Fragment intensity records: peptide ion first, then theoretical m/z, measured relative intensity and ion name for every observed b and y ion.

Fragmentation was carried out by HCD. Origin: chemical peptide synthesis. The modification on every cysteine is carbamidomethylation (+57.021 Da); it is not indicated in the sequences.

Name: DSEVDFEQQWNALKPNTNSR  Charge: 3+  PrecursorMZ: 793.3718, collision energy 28
175.119	23	y1+
203.066	15	b2+
332.109	46	b3+
408.720	9	y7++
431.177	11	b4+
500.780	4	y9++
546.204	6	b5+
557.802	8	y10++
650.841	16	y11++
688.337	79	y6+
714.871	19	y12++
778.900	28	y13++
816.432	17	y7+
843.421	41	y14++
916.956	61	y15++
929.516	10	y8+
974.469	100	y16++
1000.553	11	y9+
1024.003	31	y17++
1088.525	8	y18++
1114.596	6	y10+

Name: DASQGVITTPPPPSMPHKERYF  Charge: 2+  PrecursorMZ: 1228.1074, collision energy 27
187.071	3	b2+
459.183	12	b5+
558.252	37	b6+
614.293	7	y4+
671.336	20	b7+
694.843	13	y11++
743.369	11	y12++
772.384	8	b8+
791.895	100	y13++
842.419	6	y14++
873.431	11	b9+
892.943	8	y15++
949.485	14	y16++
970.484	4	b10+
976.500	19	y7+
1027.530	8	y18++
1064.036	5	b20++
1067.537	4	b11+
1135.075	7	y20++
1145.568	10	b21++
1170.594	17	y21++
1291.625	6	y10+
1388.678	3	y11+
1485.731	10	y12+
1582.783	29	y13+

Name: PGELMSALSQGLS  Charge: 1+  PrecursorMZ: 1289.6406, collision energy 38
155.081	22	b2+
284.124	100	b3+
397.208	60	b4+
528.249	13	b5+
615.281	5	b6+
686.318	6	b7+